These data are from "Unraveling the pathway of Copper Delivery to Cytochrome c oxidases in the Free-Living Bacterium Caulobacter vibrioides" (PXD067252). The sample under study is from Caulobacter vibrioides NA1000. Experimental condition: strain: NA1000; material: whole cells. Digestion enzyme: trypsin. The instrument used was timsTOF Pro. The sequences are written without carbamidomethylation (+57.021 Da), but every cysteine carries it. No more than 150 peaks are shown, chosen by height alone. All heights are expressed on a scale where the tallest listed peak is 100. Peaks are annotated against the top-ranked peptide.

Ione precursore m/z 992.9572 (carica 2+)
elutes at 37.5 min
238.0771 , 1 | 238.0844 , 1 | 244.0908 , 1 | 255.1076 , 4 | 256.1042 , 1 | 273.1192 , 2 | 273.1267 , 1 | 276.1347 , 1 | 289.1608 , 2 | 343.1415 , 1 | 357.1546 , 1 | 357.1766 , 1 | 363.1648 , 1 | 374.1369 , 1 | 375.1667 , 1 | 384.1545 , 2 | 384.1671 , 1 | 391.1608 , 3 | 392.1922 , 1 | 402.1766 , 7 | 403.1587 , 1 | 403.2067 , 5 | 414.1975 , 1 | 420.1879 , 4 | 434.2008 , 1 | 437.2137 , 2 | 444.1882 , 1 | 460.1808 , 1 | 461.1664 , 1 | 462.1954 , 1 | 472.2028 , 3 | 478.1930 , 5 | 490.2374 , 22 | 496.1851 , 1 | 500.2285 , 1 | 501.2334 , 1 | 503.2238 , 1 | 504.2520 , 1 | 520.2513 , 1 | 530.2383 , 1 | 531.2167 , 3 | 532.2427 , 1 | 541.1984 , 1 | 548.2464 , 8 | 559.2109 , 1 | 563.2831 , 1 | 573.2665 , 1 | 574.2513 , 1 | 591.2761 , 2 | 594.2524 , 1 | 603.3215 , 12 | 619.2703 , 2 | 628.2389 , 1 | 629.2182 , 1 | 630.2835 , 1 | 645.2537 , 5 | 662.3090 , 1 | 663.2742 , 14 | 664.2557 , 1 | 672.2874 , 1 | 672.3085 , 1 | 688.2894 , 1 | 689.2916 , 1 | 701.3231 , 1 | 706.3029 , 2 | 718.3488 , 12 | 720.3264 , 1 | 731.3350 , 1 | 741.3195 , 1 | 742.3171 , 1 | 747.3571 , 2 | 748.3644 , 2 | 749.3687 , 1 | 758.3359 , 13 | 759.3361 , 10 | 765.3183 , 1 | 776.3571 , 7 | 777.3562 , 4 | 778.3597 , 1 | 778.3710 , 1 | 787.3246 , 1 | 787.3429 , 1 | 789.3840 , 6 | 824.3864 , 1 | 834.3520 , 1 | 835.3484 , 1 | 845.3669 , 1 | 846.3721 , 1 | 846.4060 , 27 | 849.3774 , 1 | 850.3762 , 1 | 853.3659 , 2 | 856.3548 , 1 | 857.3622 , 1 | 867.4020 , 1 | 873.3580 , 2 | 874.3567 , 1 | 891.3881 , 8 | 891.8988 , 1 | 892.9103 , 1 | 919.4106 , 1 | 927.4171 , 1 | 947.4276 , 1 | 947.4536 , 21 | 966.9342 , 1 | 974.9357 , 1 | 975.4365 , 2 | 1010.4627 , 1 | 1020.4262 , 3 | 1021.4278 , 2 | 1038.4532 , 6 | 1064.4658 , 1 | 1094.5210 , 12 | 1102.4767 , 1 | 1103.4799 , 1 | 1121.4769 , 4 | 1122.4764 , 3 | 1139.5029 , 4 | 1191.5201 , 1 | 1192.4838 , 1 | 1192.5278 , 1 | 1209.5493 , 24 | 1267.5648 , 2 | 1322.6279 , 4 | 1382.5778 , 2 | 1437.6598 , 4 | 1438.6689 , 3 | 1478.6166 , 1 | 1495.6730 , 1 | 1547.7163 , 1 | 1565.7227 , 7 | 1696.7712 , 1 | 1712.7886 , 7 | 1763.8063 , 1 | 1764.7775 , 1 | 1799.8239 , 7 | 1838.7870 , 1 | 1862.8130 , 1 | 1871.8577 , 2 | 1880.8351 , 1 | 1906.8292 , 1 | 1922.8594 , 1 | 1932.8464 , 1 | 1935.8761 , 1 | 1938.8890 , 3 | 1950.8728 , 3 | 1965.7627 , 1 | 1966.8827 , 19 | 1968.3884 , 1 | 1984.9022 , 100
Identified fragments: int QD at 244.0908; b(3)-H2O at 255.1076; b(3) at 273.1192; int FQ at 276.1347; y(2) at 289.1608; int QDI at 357.1766; int SFQ at 363.1648; int FQD at 391.1608; a(4) at 392.1922; b(4)-H2O at 402.1766; b(4)-NH3 at 403.1587; y(3) at 403.2067; b(4) at 420.1879; int ASFQ at 434.2008; int QDID at 472.2028; int SFQD at 478.1930; y(4) at 490.2374; a(5) at 520.2513; b(5)-H2O at 530.2383; b(5)-NH3 at 531.2167; b(5) at 548.2464; y(5) at 603.3215; b(6) at 663.2742; y(6)-NH3 at 701.3231; y(6) at 718.3488; a(7) at 748.3644; a(7) M+1 at 749.3687; b(7) at 776.3571; b(7) M+1 at 777.3562; b(7) M+2 at 778.3597; y(7) at 789.3840; y(8) at 846.4060; b(8) at 891.3881; y(17)-NH3 2+ at 927.4171; y(9) at 947.4536; a(9) at 1010.4627; b(9) at 1038.4532; y(10) at 1094.5210; b(10) at 1139.5029; y(11)-NH3 at 1192.5278; y(11) at 1209.5493; b(12) at 1267.5648; y(12) at 1322.6279; b(13) at 1382.5778; y(13) at 1437.6598; y(13) M+1 at 1438.6689; b(14) at 1495.6730; y(14)-H2O at 1547.7163; y(14) at 1565.7227; y(15) at 1712.7886; y(16) at 1799.8239; prec at 1984.9022
Rank 1: NASFQDIDFTGADISNNR (high, 99%)
Molecular formula: C83H125N25O32; Share of listed intensity explained: 72%; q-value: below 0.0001; Observed mass: 1983.900 Da; Residues the ladder does not order: N1-A2, N17-R18